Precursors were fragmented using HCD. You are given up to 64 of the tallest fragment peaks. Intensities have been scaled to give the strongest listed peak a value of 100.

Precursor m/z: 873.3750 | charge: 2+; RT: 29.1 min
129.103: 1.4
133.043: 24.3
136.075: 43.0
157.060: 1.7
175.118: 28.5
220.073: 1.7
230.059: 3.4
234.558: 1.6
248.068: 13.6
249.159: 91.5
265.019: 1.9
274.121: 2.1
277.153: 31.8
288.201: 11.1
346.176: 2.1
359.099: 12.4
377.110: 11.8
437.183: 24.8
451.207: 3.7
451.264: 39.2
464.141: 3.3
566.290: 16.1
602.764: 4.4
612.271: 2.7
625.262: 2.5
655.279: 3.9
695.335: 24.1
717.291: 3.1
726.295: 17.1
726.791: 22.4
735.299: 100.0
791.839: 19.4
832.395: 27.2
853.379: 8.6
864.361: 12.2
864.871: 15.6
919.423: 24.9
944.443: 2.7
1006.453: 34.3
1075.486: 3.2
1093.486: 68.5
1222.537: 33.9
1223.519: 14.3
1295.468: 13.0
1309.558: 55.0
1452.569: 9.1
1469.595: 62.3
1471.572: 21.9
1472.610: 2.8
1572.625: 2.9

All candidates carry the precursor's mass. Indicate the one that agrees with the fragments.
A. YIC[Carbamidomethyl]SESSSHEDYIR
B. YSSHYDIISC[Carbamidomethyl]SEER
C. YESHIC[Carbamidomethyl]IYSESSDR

A = YIC[Carbamidomethyl]SESSSHEDYIR.

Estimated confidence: 99%
Fragment matches: 735.30: y12++ | 249.16: a2 | 1093.49: y9 | 1469.60: y12 | 1309.56: y11 | 136.08: imm(Y) | 451.26: y3 | 1006.45: y8 | 1222.54: y10 | 277.15: b2 | 175.12: y1 | 832.40: y6 | 919.42: y7 | 437.18: b3 | 133.04: imm(C(cam)) | 695.34: y5 | 726.79: y12-NH3++ | 791.84: y13++ | 726.30: y12-H2O++ | 566.29: y4 | 248.07: int. C[Carbamidomethyl]S | 1295.47: b11 | 359.10: int. C[Carbamidomethyl]SE-H2O | 864.36: precursor-H2O++ | 377.11: int. C[Carbamidomethyl]SE | 288.20: y2 | 1452.57: y12-NH3 | 602.76: y10-H2O++ | 655.28: y11++ | 451.21: y7-H2O++ | 230.06: int. C[Carbamidomethyl]S-H2O | 464.14: int. C[Carbamidomethyl]SES | 274.12: int. IC[Carbamidomethyl] | 220.07: int. C[Carbamidomethyl]S-CO